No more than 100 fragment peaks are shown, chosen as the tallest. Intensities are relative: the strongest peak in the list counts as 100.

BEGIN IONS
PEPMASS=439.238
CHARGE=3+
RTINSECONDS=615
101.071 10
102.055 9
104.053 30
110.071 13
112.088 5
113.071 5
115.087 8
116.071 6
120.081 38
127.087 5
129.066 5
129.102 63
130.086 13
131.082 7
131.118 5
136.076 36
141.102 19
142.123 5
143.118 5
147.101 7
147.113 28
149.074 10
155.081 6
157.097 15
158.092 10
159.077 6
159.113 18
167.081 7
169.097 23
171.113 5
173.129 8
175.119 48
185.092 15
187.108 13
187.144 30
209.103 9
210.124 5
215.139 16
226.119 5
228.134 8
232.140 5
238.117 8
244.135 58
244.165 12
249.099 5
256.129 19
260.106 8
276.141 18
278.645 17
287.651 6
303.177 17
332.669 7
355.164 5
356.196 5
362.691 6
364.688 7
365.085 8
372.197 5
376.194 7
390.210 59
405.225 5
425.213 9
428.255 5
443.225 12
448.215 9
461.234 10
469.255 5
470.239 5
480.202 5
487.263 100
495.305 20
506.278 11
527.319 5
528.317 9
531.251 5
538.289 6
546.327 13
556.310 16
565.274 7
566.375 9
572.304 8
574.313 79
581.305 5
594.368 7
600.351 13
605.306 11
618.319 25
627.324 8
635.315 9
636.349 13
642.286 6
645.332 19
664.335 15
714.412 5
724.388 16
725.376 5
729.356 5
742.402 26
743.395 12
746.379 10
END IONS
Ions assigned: 175.119: y1+ +R; 232.140: y2+ +G; 303.177: y3+ +A; 390.210: y4+ +S; 487.263: y5+ +P; 244.135: y5++; 287.651: y6++ +S; 645.332: y7+ +A; 461.234: b5+; 742.402: b8+ +LPA; 158.092: y1-NH3+; 372.197: y4-H2O+; 469.255: y5-H2O+; 470.239: y5-NH3+; 278.645: y6-H2O++; 627.324: y7-H2O+; 362.691: y8-H2O++; 169.097: b2-NH3+; 256.129: b3-NH3+; 356.196: b4-H2O+; 443.225: b5-H2O+; 556.310: b6-H2O+; 725.376: b8-NH3+; 714.412: a8+; 101.071: internal AG-CO; 129.066: internal AG; 131.082: internal AS-CO; 157.097: internal SP-CO; 159.077: internal AS; 167.081: internal SP-H2O; 185.092: internal SP; 112.088: Imm-R-NH3
Possible sequences:
1. KGSTSLPASPSAGR (0.99)
Modifications: none | Calculated mass: 1314.6892 Da | Matched intensity: 39% | Taxon: Chlamydomonas reinhardtii | Precursor neutral mass: 1314.692 Da

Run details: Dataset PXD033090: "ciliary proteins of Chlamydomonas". Source organism: Chlamydomonas reinhardtii. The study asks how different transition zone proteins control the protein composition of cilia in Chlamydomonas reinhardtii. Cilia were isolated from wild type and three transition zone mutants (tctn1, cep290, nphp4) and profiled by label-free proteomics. Sample conditions: strain: 21gr (CC-1690, mt+); genotype: wild type; material: cilia. Enzyme: trypsin. Fragmentation was carried out by HCD, with Q Exactive HF as the instrument.